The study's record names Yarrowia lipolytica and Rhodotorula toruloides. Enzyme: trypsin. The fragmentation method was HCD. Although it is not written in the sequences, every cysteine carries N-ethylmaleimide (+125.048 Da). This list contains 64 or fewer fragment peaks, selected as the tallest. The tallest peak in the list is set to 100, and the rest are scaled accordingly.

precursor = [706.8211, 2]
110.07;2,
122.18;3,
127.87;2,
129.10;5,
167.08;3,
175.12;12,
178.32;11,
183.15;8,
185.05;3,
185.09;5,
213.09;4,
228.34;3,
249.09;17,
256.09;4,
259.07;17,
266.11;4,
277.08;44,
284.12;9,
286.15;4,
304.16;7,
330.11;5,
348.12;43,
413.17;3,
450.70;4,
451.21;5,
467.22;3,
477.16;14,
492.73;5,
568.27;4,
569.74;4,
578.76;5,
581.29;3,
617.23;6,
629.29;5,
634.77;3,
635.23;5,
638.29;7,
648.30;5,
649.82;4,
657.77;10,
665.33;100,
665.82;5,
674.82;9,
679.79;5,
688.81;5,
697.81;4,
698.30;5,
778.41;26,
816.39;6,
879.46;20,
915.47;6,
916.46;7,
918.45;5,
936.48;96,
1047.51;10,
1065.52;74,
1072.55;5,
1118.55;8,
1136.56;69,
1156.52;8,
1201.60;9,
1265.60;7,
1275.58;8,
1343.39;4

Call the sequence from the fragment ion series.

Precursor record: m/z 706.8211 | charge 2+ | neutral mass 1411.628 Da.

From the C-terminus, the y series, with water plus one proton (19.018) as its origin:
y1 175.12: +156.10 = R
y2 304.16: +129.04 = E
y3 467.22: +163.06 = Y
y4 568.27: +101.05 = T
y5 665.33: +97.06 = P
y6 778.41: +113.08 = L/I
y7 879.46: +101.05 = T
y8 936.48: +57.02 = G
y9 1065.52: +129.04 = E
y10 1136.56: +71.04 = A
y11 1265.60: +129.04 = E
Remainder from the last y ion to MH+: 147.03 = M(+15.99)

The b ions, taken from the N-terminus, build up from a proton (1.007):
b2 277.08: +276.07 = a gap that could be E + M(+15.99)
b3 348.12: +71.04 = A
b4 477.16: +129.04 = E
b6 635.23: +158.07 = a gap that could be A + S, or G + T

M(ox)EAEGTLPTYER is the matched peptide, and its calculated mass is 1411.629 Da. The mass differences alone cannot distinguish L from I.

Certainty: 0.99
Assigned peaks: y1 at 175.12, b2-CH4SO at 213.09, a2 at 249.09, b2-H2O at 259.07, b2 at 277.08, b3-CH4SO at 284.12, y2-H2O at 286.15, y2 at 304.16, b3-H2O at 330.11, b3 at 348.12, y3 at 467.22, b4 at 477.16, y4 at 568.27, b6-H2O at 617.23, b6 at 635.23, y5-NH3 at 648.30, y5 at 665.33, precursor-CH4SO²⁺ at 674.82, precursor-H2O²⁺ at 697.81, y6 at 778.41, y7 at 879.46, y8 at 936.48, y9-H2O at 1047.51, y9 at 1065.52, y10-H2O at 1118.55, y10 at 1136.56, y11 at 1265.60